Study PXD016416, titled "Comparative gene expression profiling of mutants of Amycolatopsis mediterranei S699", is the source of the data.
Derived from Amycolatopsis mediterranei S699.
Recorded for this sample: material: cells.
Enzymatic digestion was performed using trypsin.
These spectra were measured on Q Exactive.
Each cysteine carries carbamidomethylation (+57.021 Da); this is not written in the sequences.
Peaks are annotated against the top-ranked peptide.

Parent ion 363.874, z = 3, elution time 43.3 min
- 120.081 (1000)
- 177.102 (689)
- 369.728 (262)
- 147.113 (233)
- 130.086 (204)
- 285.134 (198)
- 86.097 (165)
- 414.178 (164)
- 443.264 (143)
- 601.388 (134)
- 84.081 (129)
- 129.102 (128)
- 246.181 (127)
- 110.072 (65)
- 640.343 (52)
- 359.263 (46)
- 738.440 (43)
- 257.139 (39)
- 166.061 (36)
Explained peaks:
ion	m/z
y1 +K	147.113
y2 +V	246.181
y3 +L	359.263
y5 +EI	601.388
y6 +H	738.440
y6 2+	369.728
y7 2+ +F	443.264
y1-H2O	129.102
y1-NH3	130.086
a2	177.102
int(FH-CO)	257.139
int(FH)	285.134
int(FHE)	414.178
immonium K-NH3	84.081
immonium L/I	86.097
immonium H	110.072
immonium F	120.081
Suggested sequence: GFFHEILVK [0.99]
Calculated monoisotopic mass: 1088.6019 Da
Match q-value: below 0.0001
Protein match: Fe-S cluster assembly protein SufD (RAM_14385, A0A9R0NVL4)
Residues: 359-367
Taxon: Amycolatopsis mediterranei
Order taken from the database: G1-F2, E5-I6